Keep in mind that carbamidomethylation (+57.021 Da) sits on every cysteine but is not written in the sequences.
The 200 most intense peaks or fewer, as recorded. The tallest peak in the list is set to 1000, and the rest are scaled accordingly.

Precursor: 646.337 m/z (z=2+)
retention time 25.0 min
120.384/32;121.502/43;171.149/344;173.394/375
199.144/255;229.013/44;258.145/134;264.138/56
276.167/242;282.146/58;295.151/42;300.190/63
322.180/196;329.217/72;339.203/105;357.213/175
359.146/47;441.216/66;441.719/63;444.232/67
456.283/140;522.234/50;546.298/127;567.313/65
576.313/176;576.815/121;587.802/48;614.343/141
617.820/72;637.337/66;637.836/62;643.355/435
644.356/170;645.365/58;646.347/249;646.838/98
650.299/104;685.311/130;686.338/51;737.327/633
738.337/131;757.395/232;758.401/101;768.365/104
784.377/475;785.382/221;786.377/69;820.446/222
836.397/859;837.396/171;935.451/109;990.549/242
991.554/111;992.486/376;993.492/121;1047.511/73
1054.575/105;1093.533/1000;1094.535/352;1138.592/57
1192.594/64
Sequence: VVTGVVSQMDTR
Assignment confidence: 99%
Mods: none
Calculated mass: 1290.6602 Da
Backbone bonds with an ion: 9 of 11
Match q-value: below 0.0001
Protein: Transcription termination/antitermination protein NusA (nusA, A0A0D8FWS4)
Taxon: Ferrimicrobium acidiphilum
Precursor neutral mass: 1290.659 Da
Termini: one end was not made by the enzyme
Residues the ladder does not order: M9-D10, T11-R12
Peaks accounted for: 1093.533 is y10, 836.397 is y7, 737.327 is y6, 992.486 is y9, 1094.535 is y10 M+1, 171.149 is a2, 199.144 is b2, 276.167 is y2, 357.213 is b4, 837.396 is y7 M+1, 456.283 is b5, 258.145 is int. VTG, 738.337 is y6 M+1, 993.492 is y9 M+1, 935.451 is y8, 339.203 is b4-H2O, 650.299 is y5, 329.217 is a4, 637.337 is prec-H2O^2+, 1192.594 is y11, 300.190 is b3, 637.836 is prec-H2O^2+ M+1, 522.234 is y4, 587.802 is y11-H2O^2+

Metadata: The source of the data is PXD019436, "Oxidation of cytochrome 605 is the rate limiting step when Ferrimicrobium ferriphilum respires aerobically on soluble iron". Origin (species): Ferrimicrobium acidiphilum DSM 19497. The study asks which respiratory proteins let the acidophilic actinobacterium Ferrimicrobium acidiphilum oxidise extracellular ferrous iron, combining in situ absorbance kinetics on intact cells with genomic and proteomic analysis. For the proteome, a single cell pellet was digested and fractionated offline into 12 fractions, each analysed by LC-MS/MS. Sample details: run type: fraction series; strain: DSM 19497; material: cells; fraction: basic reverse phase fraction 09. Protease for the digest: trypsin. Instrument: Orbitrap Fusion; fragmentation: HCD.